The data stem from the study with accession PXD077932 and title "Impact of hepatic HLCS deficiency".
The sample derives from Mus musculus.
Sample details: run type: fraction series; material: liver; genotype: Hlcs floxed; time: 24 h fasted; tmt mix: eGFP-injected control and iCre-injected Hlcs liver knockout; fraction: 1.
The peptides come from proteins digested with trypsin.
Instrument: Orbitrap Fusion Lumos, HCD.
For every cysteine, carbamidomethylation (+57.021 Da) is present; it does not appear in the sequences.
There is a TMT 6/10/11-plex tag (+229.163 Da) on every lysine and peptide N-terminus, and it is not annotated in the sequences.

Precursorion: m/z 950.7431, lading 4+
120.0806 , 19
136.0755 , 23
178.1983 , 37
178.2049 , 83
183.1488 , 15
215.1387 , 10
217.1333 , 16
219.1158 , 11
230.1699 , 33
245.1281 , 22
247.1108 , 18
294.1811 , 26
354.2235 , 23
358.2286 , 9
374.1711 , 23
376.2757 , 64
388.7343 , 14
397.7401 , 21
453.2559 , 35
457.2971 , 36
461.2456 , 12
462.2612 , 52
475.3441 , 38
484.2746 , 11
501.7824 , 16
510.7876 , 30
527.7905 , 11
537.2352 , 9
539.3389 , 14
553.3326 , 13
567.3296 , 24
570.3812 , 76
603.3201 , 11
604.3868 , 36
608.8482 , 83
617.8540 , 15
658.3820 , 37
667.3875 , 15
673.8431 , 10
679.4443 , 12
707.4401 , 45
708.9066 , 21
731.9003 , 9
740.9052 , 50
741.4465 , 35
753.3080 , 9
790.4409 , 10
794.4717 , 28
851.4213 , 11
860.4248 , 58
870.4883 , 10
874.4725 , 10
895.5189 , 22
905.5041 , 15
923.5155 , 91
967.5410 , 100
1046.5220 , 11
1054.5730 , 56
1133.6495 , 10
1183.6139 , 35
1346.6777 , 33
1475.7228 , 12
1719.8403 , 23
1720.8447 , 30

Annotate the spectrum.
376.2757 y1
475.3441 y2
604.3868 y3
741.4465 y4
870.4883 y5
967.5410 y6
484.2746 y6^2
1054.5730 y7
527.7905 y7^2
1183.6139 y8
1346.6777 y9
673.8431 y9^2
1475.7228 y10
1719.8403 y12
860.4248 y12^2
358.2286 b2
457.2971 b3
570.3812 b4
707.4401 b5
354.2235 b5^2
794.4717 b6
397.7401 b6^2
923.5155 b7
462.2612 b7^2
510.7876 b8^2
1133.6495 b9
567.3296 b9^2
617.8540 b10^2
667.3875 b11^2
740.9052 b12^2
790.4409 b13^2
294.1811 y3-17^2
851.4213 y12-18^2
388.7343 b6-18^2
905.5041 b7-18
453.2559 b7-18^2
501.7824 b8-18^2
608.8482 b10-18^2
658.3820 b11-18^2
731.9003 b12-18^2
679.4443 a5
895.5189 a7
215.1387 internal LT
217.1333 internal PF-28
219.1158 internal VM(+15.99)-28
245.1281 internal PF
247.1108 internal VM(+15.99)
374.1711 internal PFE
461.2456 internal LTVM(+15.99)
537.2352 internal PFEY
753.3080 internal PFEYES
120.0806 imm(F)
136.0755 imm(Y)
230.1699 whole tag
1720.8447 y12 isotope

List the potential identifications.
GAVLHSEPLTVM(+15.99)VLTATDPFEYESPEHEVK
Est. probability: 0.99

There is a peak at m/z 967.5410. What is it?
Ion y6 is the peak at m/z 967.5410: the last 6 residues (PEHEVK), charge 1+.

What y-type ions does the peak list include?
y1, y2, y3, y4, y5, y6, y7, y8, y9, y10 and y12.

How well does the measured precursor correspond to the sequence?
theoretical_mz=950.7431; error=0.0 ppm.